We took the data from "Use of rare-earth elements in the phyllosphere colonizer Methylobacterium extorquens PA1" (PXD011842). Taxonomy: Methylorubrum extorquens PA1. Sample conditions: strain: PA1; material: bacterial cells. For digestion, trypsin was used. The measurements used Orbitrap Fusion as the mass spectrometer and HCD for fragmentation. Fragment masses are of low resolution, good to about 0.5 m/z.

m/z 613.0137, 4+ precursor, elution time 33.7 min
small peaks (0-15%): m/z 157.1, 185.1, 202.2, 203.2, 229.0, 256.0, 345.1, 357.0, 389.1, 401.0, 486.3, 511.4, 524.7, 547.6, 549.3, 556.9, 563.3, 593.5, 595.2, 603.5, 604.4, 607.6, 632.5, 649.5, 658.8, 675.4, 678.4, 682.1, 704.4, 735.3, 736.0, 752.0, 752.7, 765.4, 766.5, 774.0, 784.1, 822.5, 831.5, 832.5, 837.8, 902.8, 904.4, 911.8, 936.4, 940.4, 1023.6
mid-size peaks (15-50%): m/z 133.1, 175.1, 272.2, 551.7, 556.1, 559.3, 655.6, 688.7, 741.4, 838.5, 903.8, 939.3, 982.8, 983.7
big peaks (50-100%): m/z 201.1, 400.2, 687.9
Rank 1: DIC(+57.02)PSAMGYHN(+0.98)QGHDSYDPKR (confidence 65%); or DIC(+57.02)PSAMGYHNQ(+0.98)GHDSYDPKR (confidence 25%)
Observed mass: 2448.026 Da
Peak assignments (best match): 157.1 = y1-H2O; 175.1 = y1; 201.1 = a2; 229.0 = b2; 389.1 = b3; 400.2 = y3; 486.3 = b4; 655.6 = y17^3; 678.4 = y5; 687.9 = y18^3; 765.4 = y6; 837.8 = y14^2; 903.8 = y15^2; 939.3 = y16^2; 982.8 = y17^2